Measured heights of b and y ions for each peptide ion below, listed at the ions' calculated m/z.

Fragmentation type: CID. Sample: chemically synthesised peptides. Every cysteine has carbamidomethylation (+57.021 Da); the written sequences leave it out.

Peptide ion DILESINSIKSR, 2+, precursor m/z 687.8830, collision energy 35
229.1183 16 b2
262.1510 8 y2
342.2024 17 b3
352.7061 1 y6++
390.2459 19 y3
409.2481 4 y7++
452.7642 26 y8++
471.2449 10 b4
503.3300 11 y4
517.2855 26 y9++
557.3112 2 b10++
558.2770 6 b5
573.8275 100 y10++
590.3621 25 y5
600.8271 2 b11++
630.3695 42 y11++
671.3610 10 b6
704.4050 61 y6
785.4039 2 b7
817.4890 27 y7
872.4360 3 b8
904.5211 81 y8
985.5201 2 b9
1033.5636 47 y9
1146.6477 13 y10
1200.6471 5 b11

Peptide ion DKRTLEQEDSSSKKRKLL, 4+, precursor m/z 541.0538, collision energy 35
167.7642 1 b4+++
177.1322 1 y4+++
187.1441 6 y3++
205.4589 1 b5+++
244.1292 3 b2
245.1860 4 y2
251.1426 1 b4++
265.1947 1 y4++
291.1592 1 b7+++
307.6847 3 b5++
320.5502 1 y8+++
329.2421 5 y5++
334.1735 2 b8+++
349.5609 13 y9+++
372.2060 11 b6++
372.5158 11 b9+++
373.2809 5 y3
393.2896 9 y6++
400.2303 3 b3
430.5371 3 b11+++
436.2352 11 b7++
459.5478 12 b12+++
473.6036 8 y12+++
480.3217 10 y8++
500.7565 18 b8++
501.2780 18 b4
502.2461 22 b13+++
523.8376 100 y9++
529.3820 36 y4
544.9445 1 b14+++
554.3124 3 y14+++
558.2700 22 b9++
581.3511 49 y10++
596.9781 7 b15+++
601.7860 5 b10++
614.3621 10 b5
639.6765 17 b16+++
640.0287 24 y16+++
645.3021 7 b11++
645.8724 45 y11++
657.4770 19 y5
682.7271 7 y17+++
688.8181 24 b12++
709.9017 43 y12++
743.4046 11 b6
752.8655 6 b13++
774.4230 15 y13++
785.5720 3 y6
830.9650 1 y14++
871.4632 2 b7
872.6040 5 y7
881.4889 1 y15++
959.5394 1 y16++
959.6360 1 y8
1000.5058 1 b8
1015.5531 1 b17++
1046.6681 1 y9
1115.5327 1 b9
1161.6949 1 y10
1202.5648 1 b10
1290.7375 1 y11

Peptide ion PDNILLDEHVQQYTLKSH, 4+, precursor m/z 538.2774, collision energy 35
156.0768 2 y1
162.1008 1 y4+++
186.1055 1 y3++
195.7833 1 y5+++
213.0870 12 b2
242.6475 1 y4++
243.1088 10 y2
250.1378 1 y6+++
293.1714 4 y5++
327.1299 19 b3
335.5102 1 y8+++
371.2037 12 y3
374.7030 7 y6++
414.2193 14 y10+++
438.7323 8 y7++
440.2140 27 b4
457.2335 100 y11+++
484.2878 33 y4
495.5758 11 y12+++
502.7616 7 y8++
524.2589 15 b9++
552.2958 22 y9++
553.2980 19 b5
570.9651 71 y14+++
573.7931 4 b10++
585.3355 41 y5
608.6599 19 y15+++
620.8253 20 y10++
637.8224 22 b11++
646.6742 37 y16+++
666.3821 20 b6
685.3466 47 y11++
701.8517 43 b12++
742.8600 51 y12++
748.3988 14 y6
781.4091 34 b7
783.3834 11 b13++
799.4021 64 y13++
833.9072 3 b14++
855.9441 75 y14++
876.4574 3 y7
890.4492 1 b15++
910.4517 2 b8
912.4861 6 y15++
954.4967 1 b16++
969.5076 1 y16++
998.0128 1 b17++
1004.5160 2 y8
1047.5105 1 b9
1103.5844 1 y9
1146.5790 1 b10
1240.6433 1 y10
1274.6376 1 b11
1402.6962 1 b12
1565.7594 1 b13
1666.8071 1 b14

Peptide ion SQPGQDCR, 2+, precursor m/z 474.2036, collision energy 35
175.1190 5 y1
216.0979 50 b2
313.1506 2 b3
318.1319 1 y5++
335.1496 4 y2
366.6583 68 y6++
370.1721 2 b4
430.6876 9 y7++
450.1765 9 y3
498.2307 2 b5
578.2351 2 y4
635.2566 2 y5
732.3093 100 y6
773.2883 4 b7
860.3679 1 y7